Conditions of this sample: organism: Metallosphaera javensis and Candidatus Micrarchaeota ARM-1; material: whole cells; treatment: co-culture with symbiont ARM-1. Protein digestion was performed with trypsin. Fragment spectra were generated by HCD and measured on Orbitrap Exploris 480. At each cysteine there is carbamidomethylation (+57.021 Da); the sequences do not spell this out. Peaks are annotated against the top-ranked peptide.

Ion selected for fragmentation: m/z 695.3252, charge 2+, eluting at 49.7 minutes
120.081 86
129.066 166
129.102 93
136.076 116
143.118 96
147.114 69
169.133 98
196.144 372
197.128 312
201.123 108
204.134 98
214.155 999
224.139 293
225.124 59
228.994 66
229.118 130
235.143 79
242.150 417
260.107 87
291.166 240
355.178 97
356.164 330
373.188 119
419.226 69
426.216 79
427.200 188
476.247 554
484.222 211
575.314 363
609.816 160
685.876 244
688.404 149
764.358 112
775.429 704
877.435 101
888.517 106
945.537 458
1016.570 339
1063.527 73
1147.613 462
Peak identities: 235.143 [a2] | 120.081 [imm(F)] | 136.076 [imm(Y)]
Likeliest peptide: YVDFLYNDNAR
How sure: tentative, 60%
Alternatives: another sequence or form [tentative, 40%]
Observed mass: 1388.636 Da